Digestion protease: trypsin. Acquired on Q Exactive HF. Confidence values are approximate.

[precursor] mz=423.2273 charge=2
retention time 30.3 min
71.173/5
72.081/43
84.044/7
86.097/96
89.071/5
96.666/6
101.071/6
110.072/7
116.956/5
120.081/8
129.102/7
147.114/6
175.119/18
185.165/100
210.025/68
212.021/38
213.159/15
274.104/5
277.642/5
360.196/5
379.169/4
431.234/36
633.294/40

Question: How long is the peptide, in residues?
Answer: Number of residues: 8.

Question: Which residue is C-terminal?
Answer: That is arginine (R).

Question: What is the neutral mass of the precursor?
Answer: It comes to 844.440 Da, via (m/z − 1.00728) × 2.

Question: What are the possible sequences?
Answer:
* LVSDAQGR (0.98)

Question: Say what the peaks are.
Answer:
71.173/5 ?
72.081/43 imm(V)
84.044/7 imm(Q-17)
86.097/96 imm(L/I)
89.071/5 ?
96.666/6 ?
101.071/6 imm(Q)
110.072/7 ?
116.956/5 ?
120.081/8 ?
129.102/7 ?
147.114/6 ?
175.119/18 y1
185.165/100 a2
210.025/68 ?
212.021/38 ?
213.159/15 b2
274.104/5 internal-SDA
277.642/5 ?
360.196/5 y3
379.169/4 ?
431.234/36 y4
633.294/40 y6

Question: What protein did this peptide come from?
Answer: Cell wall surface anchor family protein (SP_0463, A0A0H2UNM7, Streptococcus pneumoniae), residues 555 to 562.

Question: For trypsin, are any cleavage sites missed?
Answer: No.

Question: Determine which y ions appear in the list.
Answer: y1, y3, y4 and y6.

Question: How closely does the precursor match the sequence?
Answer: The deviation from the calculated m/z of 423.2274 is -0.3 ppm.